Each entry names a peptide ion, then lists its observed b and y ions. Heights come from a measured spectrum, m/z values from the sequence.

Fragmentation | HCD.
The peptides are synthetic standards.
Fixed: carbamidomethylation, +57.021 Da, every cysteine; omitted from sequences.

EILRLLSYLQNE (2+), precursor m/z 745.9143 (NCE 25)
148.060 : 9.8 "y(1)"
243.134 : 7.6 "b(2)"
262.103 : 100.0 "y(2)"
390.162 : 48.3 "y(3)"
413.263 : 0.9 "b(7)^2+"
494.795 : 9.4 "b(8)^2+"
503.246 : 30.8 "y(4)"
512.319 : 8.6 "b(4)"
551.337 : 12.1 "b(9)^2+"
615.366 : 12.4 "b(10)^2+"
624.851 : 1.3 "y(10)^2+"
625.403 : 10.2 "b(5)"
666.309 : 10.4 "y(5)"
672.388 : 13.3 "b(11)^2+"
738.487 : 84.4 "b(6)"
753.341 : 15.0 "y(6)"
825.519 : 31.8 "b(7)"
866.425 : 2.3 "y(7)"
979.509 : 1.3 "y(8)"
988.583 : 72.4 "b(8)"
1101.667 : 74.7 "b(9)"
1135.611 : 2.3 "y(9)"
1229.725 : 72.4 "b(10)"
1248.695 : 3.8 "y(10)"
1343.768 : 2.1 "b(11)"

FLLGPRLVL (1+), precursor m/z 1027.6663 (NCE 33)
261.160 : 58.8 "b(2)"
597.408 : 33.6 "y(5)"
654.430 : 34.0 "y(6)"
684.419 : 100.0 "b(6)"
767.514 : 33.3 "y(7)"
797.503 : 43.3 "b(7)"
896.572 : 81.7 "b(8)"

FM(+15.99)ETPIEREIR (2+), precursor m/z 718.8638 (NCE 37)
175.119 : 61.8 "y(1)"
288.203 : 100.0 "y(2)"
295.111 : 12.8 "b(2)"
417.246 : 8.3 "y(3)"
424.154 : 5.4 "b(3)"
456.767 : 37.3 "y(7)^2+"
507.291 : 46.1 "y(8)^2+"
525.201 : 2.0 "b(4)"
571.812 : 12.3 "y(9)^2+"
573.347 : 9.4 "y(4)"
702.389 : 3.2 "y(5)"
912.526 : 18.1 "y(7)"
1142.616 : 4.5 "y(9)"
1149.525 : 4.0 "b(9)"

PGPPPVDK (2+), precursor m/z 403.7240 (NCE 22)
147.113 : 29.3 "y(1)"
155.081 : 50.4 "b(2)"
252.134 : 6.3 "b(3)"
262.140 : 6.0 "y(2)"
326.687 : 100.0 "y(6)^2+"
355.198 : 6.8 "y(7)^2+"
545.308 : 6.4 "b(6)"
555.314 : 21.1 "y(5)"
652.366 : 44.5 "y(6)"
660.335 : 10.1 "b(7)"
709.388 : 48.0 "y(7)"

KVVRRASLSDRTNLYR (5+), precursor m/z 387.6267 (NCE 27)
175.119 : 65.7 "y(1)"
226.137 : 10.2 "y(3)^2+"
338.182 : 100.0 "y(2)"
371.556 : 4.4 "b(10)^3+"
411.733 : 20.2 "y(6)^2+"
451.266 : 27.4 "y(3)"
457.272 : 13.1 "b(12)^3+"
469.246 : 33.7 "y(7)^2+"
484.595 : 12.2 "y(12)^3+"
495.287 : 17.1 "b(13)^3+"
512.762 : 80.7 "y(8)^2+"
565.309 : 6.7 "y(4)"
569.304 : 17.1 "y(9)^2+"
612.820 : 7.9 "y(10)^2+"
648.339 : 6.3 "y(11)^2+"

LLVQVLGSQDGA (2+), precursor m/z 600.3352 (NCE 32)
147.076 : 52.1 "y(2)"
227.175 : 100.0 "b(2)"
262.103 : 19.0 "y(3)"
326.244 : 39.7 "b(3)"
390.162 : 12.4 "y(4)"
454.302 : 69.3 "b(4)"
477.194 : 8.4 "y(5)"
534.215 : 19.6 "y(6)"
553.371 : 63.6 "b(5)"
647.299 : 23.8 "y(7)"
666.455 : 20.0 "b(6)"
723.476 : 10.5 "b(7)"
746.368 : 7.8 "y(8)"

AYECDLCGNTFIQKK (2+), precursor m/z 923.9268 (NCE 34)
147.113 : 37.0 "y(1)"
235.108 : 100.0 "b(2)"
275.208 : 40.9 "y(2)"
364.150 : 28.1 "b(3)"
403.266 : 39.7 "y(3)"
516.350 : 49.3 "y(4)"
639.208 : 11.4 "b(5)"
663.419 : 17.8 "y(5)"
752.292 : 11.4 "b(6)"
764.466 : 18.4 "y(6)"
935.531 : 42.5 "y(8)"
1095.562 : 61.6 "y(9)"
1208.646 : 15.5 "y(10)"
1323.673 : 23.4 "y(11)"
1483.703 : 11.0 "y(12)"

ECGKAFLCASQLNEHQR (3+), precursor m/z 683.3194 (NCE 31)
175.119 : 83.3 "y(1)"
290.081 : 19.8 "b(2)"
303.178 : 33.9 "y(2)"
398.707 : 12.8 "y(6)^2+"
440.236 : 51.5 "y(3)"
506.252 : 15.0 "y(8)^2+"
519.231 : 10.9 "b(9)^2+"
541.771 : 10.0 "y(9)^2+"
546.234 : 10.3 "b(5)"
569.279 : 42.5 "y(4)"
621.786 : 18.6 "y(10)^2+"
678.328 : 16.2 "y(11)^2+"
751.862 : 8.6 "y(12)^2+"
787.381 : 31.3 "y(13)^2+"
796.406 : 100.0 "y(6)"
806.387 : 18.4 "b(7)"
851.428 : 19.8 "y(14)^2+"
879.939 : 18.7 "y(15)^2+"
924.465 : 40.1 "y(7)"
1011.497 : 63.5 "y(8)"
1082.534 : 30.7 "y(9)"
1242.564 : 15.7 "y(10)"
1252.545 : 8.4 "b(11)"

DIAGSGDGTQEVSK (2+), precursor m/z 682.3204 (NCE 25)
147.113 : 6.1 "y(1)"
229.118 : 97.4 "b(2)"
234.145 : 39.5 "y(2)"
300.155 : 41.1 "b(3)"
333.213 : 12.8 "y(3)"
357.177 : 19.5 "b(4)"
432.209 : 0.3 "y(8)^2+"
444.209 : 14.1 "b(5)"
460.720 : 1.7 "y(9)^2+"
462.256 : 11.4 "y(4)"
501.230 : 3.4 "b(6)"
504.236 : 13.7 "y(10)^2+"
532.746 : 13.0 "y(11)^2+"
568.265 : 100.0 "y(12)^2+"
590.314 : 9.9 "y(5)"
616.257 : 4.0 "b(7)"
624.807 : 2.4 "y(13)^2+"
691.362 : 6.9 "y(6)"
748.384 : 31.6 "y(7)"
774.326 : 3.0 "b(9)"
863.411 : 19.3 "y(8)"
902.385 : 7.3 "b(10)"
920.432 : 59.1 "y(9)"
1007.464 : 35.4 "y(10)"
1031.428 : 3.1 "b(11)"
1064.485 : 89.6 "y(11)"
1130.496 : 5.3 "b(12)"
1135.523 : 69.2 "y(12)"
1217.528 : 0.9 "b(13)"

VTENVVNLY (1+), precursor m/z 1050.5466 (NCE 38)
182.081 : 3.9 "y(1)"
201.123 : 40.0 "b(2)"
295.165 : 7.5 "y(2)"
330.166 : 12.4 "b(3)"
444.209 : 100.0 "b(4)"
543.277 : 42.5 "b(5)"
642.346 : 3.7 "b(6)"
756.389 : 1.1 "b(7)"

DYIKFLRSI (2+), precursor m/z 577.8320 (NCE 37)
132.102 : 1.1 "y(1)"
219.134 : 1.9 "y(2)"
279.098 : 32.6 "b(2)"
375.235 : 10.3 "y(3)"
382.245 : 9.4 "y(6)^2+"
392.182 : 1.6 "b(3)"
438.787 : 1.7 "y(7)^2+"
468.769 : 2.6 "b(7)^2+"
488.319 : 20.8 "y(4)"
512.285 : 0.7 "b(8)^2+"
520.319 : 1.5 "y(8)^2+"
635.388 : 87.5 "y(5)"
667.345 : 1.9 "b(5)"
763.482 : 100.0 "y(6)"
876.567 : 28.6 "y(7)"

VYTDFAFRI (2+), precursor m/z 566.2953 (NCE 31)
132.102 : 1.4 "y(1)"
263.139 : 16.9 "b(2)"
288.203 : 3.0 "y(2)"
435.271 : 6.6 "y(3)"
506.309 : 14.7 "y(4)"
653.377 : 40.5 "y(5)"
768.404 : 33.7 "y(6)"
869.452 : 100.0 "y(7)"
1032.515 : 20.6 "y(8)"

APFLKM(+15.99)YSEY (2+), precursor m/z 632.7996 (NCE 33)
169.097 : 57.0 "b(2)"
182.081 : 100.0 "y(1)"
316.166 : 31.6 "b(3)"
352.694 : 1.4 "b(6)^2+"
429.250 : 17.4 "b(4)"
434.225 : 4.9 "b(7)^2+"
477.741 : 3.9 "b(8)^2+"
542.263 : 5.4 "b(9)^2+"
557.345 : 11.1 "b(5)"
561.219 : 2.0 "y(4)"
597.281 : 41.7 "y(9)^2+"
704.380 : 15.3 "b(6)"
708.255 : 6.2 "y(5)"
836.349 : 29.8 "y(6)"
867.443 : 13.5 "b(7)"
949.434 : 28.0 "y(7)"
954.475 : 13.4 "b(8)"
1083.518 : 14.3 "b(9)"
1096.502 : 25.1 "y(8)"
1193.555 : 3.6 "y(9)"

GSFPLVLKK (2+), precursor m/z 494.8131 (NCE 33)
145.061 : 5.2 "b(2)"
147.113 : 9.7 "y(1)"
275.208 : 13.6 "y(2)"
292.129 : 1.3 "b(3)"
300.726 : 0.7 "y(5)^2+"
349.252 : 56.7 "y(6)^2+"
388.292 : 16.5 "y(3)"
389.182 : 1.8 "b(4)"
422.786 : 16.2 "y(7)^2+"
466.302 : 1.5 "y(8)^2+"
487.360 : 19.0 "y(4)"
502.266 : 0.7 "b(5)"
600.444 : 17.5 "y(5)"
601.334 : 0.7 "b(6)"
697.497 : 100.0 "y(6)"
714.419 : 0.4 "b(7)"
844.565 : 7.7 "y(7)"